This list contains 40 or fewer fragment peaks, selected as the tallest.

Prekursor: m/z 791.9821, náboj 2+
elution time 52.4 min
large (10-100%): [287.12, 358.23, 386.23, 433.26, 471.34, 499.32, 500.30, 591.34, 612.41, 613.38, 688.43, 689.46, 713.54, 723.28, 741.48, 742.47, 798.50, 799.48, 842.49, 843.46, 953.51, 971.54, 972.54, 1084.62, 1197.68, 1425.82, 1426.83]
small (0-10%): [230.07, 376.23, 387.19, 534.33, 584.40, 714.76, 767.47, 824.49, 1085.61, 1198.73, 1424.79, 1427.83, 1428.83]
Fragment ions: y1 +K[+229.1629] at 376.23 | y2 +G at 433.26 | y3 +T at 534.33 | y4 +G at 591.34 | y5 +P at 688.43 | y7 +GP at 842.49 | y8 +E at 971.54 | y9 +L at 1084.62 | y10 +L at 1197.68 | b1 +[+229.1629]-G at 287.12 | b2 +V at 386.23 | b3 +L at 499.32 | b4 +L at 612.41 | b5 +E at 741.48 | b6 +G at 798.50 | y6-18 at 767.47 | y7-18 at 824.49 | y8-18 at 953.51 | a3 at 471.34 | a4 at 584.40 | a5 at 713.54 | a2 or y1-18 at 358.23 | b2 13C at 387.19 | b3 13C at 500.30 | b4 13C at 613.38 | y5 13C at 689.46 | b5 13C at 742.47 | b6 13C at 799.48 | y7 13C at 843.46 | y8 13C at 972.54 | y9 13C at 1085.61 | y10 13C at 1198.73
Top hit: [+229.1629]-GVLLEGPPGTGK[+229.1629], 65% or [+229.1629]-GVILEGPPGTGK[+229.1629], 35%

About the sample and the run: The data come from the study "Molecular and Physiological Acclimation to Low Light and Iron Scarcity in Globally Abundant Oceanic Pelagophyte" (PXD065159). Species sampled: Pelagomonas calceolata. The sample: strain: CCMP1756; material: cells; medium: Aquil synthetic seawater; mixed conditions: iron replete, deplete and resupply at high and low light, day and night, plus pooled reference; fraction: 4. Protease used: trypsin. Acquisition details: instrument LTQ Orbitrap Velos, fragmentation CID. MS2 resolution: low (0.5 m/z tolerance).